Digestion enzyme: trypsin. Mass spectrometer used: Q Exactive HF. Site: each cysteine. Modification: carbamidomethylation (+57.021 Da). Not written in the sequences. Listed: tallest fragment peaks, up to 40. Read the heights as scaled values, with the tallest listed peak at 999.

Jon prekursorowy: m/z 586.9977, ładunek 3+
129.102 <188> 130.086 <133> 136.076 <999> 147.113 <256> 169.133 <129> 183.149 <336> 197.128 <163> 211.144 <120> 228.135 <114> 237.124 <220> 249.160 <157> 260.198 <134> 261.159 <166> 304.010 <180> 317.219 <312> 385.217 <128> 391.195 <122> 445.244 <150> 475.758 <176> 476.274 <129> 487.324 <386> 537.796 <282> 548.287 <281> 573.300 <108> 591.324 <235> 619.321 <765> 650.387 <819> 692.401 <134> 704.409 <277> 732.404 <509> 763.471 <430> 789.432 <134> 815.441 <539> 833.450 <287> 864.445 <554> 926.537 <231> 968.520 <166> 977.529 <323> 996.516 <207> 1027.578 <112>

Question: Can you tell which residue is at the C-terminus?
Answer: Lysine, K.

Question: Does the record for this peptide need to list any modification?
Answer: No reportable modification.

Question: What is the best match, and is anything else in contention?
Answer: RVEYALTYIYGIGLK
Conf.: 0.99

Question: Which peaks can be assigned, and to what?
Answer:
147.11	y1
260.20	y2
317.22	y3
487.32	y5
650.39	y6
763.47	y7
926.54	y8
1027.58	y9
385.22	b3
548.29	b4
619.32	b5
732.40	b6
833.45	b7
996.52	b8
129.10	y1-H2O
130.09	y1-NH3
815.44	b7-H2O
591.32	a5
704.41	a6
968.52	a8
228.14	GIG internal
391.20	YGIG internal
136.08	Y immonium